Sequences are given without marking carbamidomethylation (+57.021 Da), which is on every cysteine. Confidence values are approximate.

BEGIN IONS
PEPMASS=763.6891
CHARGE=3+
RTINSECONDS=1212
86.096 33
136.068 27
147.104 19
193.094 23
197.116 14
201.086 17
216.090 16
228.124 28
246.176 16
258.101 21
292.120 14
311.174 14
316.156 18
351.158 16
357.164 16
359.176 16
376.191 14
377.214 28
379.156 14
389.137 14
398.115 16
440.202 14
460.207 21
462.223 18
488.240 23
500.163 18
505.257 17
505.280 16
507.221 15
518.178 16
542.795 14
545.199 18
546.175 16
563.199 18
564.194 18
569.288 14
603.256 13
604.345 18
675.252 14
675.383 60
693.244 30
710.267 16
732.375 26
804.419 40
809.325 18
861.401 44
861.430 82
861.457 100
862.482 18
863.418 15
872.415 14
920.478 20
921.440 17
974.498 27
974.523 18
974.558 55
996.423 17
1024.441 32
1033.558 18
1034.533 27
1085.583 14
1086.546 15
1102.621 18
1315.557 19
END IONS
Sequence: EDNGFFVSAGYQIGEAVQMVK (highly likely, 90%)
Formula: C102H153N25O33S | Theoretical neutral mass: 2288.0783 Da | Share of listed intensity explained: 38% | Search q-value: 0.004 | Observed mass: 2288.045 Da | Order not shown by the fragments: E1-F5, V7-G10, Y11-Q12, V20-K21
Peak identities: imm. L/I = 86.096, y2 = 246.176, VQM internal = 359.176, y3 = 377.214, y4 = 505.280, y10-H2O++ = 542.795, b5-H2O = 545.199, b5-NH3 = 546.175, b5 = 563.199, y5 = 604.345, y6 = 675.383, b6-NH3 = 693.244, b6 = 710.267, y14-NH3++ = 732.375, y7 = 804.419, y8 = 861.457, y9 = 974.523, b10 = 1024.441, y10-NH3 = 1085.583, b12 = 1315.557

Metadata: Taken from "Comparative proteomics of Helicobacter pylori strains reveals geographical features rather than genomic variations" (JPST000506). Conditions of this sample: organism: Helicobacter pylori. Proteins were proteolysed with trypsin.